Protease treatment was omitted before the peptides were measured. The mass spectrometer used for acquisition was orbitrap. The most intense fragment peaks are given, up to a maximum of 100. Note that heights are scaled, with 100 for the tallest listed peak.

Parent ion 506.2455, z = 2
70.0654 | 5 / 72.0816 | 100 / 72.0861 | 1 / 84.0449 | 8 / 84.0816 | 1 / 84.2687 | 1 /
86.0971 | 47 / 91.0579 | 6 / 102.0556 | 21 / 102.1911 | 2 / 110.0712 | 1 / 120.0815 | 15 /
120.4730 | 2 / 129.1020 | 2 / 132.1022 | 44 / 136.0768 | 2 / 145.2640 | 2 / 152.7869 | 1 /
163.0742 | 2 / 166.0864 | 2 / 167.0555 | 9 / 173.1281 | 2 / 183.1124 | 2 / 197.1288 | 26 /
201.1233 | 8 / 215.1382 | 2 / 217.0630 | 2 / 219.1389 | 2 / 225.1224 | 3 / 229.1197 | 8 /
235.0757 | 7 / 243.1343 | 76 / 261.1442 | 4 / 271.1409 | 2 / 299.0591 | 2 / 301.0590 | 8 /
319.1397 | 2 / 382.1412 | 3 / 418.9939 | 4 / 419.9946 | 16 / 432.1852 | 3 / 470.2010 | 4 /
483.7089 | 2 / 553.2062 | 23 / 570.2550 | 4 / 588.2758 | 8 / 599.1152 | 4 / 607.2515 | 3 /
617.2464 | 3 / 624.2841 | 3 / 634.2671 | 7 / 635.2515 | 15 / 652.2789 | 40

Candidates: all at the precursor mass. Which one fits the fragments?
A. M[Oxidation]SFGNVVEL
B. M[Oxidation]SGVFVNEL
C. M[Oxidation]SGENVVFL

A: M[Oxidation]SFGNVVEL. Tally of matched b and y ions: 6 for A, 3 for B and 2 for C.

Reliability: 99%
Marked peaks: 72.0816 immonium V, 84.0449 immonium E-H2O, 86.0971 immonium L/I, 102.0556 immonium E, 120.0815 immonium F, 132.1022 y1+, 201.1233 int VE-CO, 217.0630 b2-H2O+, 229.1197 int VE, 235.0757 b2+, 243.1343 y2-H2O+, 261.1442 y2+, 271.1409 int GNV, 319.1397 int FGN, 382.1412 b3+, 553.2062 b5+, 588.2758 b6-CH4SO+, 624.2841 a6+, 634.2671 b6-H2O+, 635.2515 b6-NH3+, 652.2789 b6+